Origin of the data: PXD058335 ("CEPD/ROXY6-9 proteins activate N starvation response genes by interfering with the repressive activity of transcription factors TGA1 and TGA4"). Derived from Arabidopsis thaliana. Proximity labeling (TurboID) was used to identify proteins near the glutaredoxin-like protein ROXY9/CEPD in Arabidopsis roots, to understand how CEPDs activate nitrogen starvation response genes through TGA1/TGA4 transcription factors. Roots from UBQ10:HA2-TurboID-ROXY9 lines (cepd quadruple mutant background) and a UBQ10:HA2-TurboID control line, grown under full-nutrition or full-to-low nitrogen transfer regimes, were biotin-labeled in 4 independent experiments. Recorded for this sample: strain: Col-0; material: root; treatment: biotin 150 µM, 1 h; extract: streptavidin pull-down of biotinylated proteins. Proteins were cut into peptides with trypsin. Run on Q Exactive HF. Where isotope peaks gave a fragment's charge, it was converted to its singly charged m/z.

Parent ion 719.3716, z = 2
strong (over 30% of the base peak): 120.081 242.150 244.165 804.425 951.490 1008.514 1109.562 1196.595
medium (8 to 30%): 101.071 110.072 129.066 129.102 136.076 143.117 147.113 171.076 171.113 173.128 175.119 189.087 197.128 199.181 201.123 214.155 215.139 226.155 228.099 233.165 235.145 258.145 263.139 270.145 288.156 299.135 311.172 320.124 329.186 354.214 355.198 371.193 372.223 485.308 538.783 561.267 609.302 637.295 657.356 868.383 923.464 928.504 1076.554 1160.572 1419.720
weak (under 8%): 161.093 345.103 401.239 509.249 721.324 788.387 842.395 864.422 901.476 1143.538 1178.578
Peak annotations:
* 147.113 = y1
* 244.165 = y2
* 372.223 = y3
* 485.308 = y4
* 657.356 = y5
* 804.425 = y6
* 951.490 = y7
* 1008.514 = y8
* 1109.562 = y9
* 1196.595 = y10
* 129.066 = b2
* 242.150 = b3
* 129.102 = y1-18
* 226.155 = y2-18
* 354.214 = y3-18
* 355.198 = y3-17
* 1178.578 = y10-18
* 311.172 = b4-18
* 101.071 = a2
* 214.155 = a3
* 143.117 = int GI-28
* 161.093 = int ST-28
* 171.076 = int ST-18
* 171.113 = int GI
* 173.128 = int IS-28
* 189.087 = int ST
* 201.123 = int IS
* 258.145 = int GIS
* 320.124 = int FD[+57.0215]
* 561.267 = int FD[+57.0215]LQ
* 120.081 = imm. F
Assignment: AGISTGFFD[+57.0215]LQPK [highly likely, 90%]
Modifications: carbamidomethylation on D9
Molecular formula: C66H100N16O20
Calculated mass: 1436.7300 Da
Precursor error: -0.9 ppm
Backbone bonds with an ion: 11 of 12
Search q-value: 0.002
Measured neutral mass: 1436.729 Da
Residues the ladder does not order: A1-G2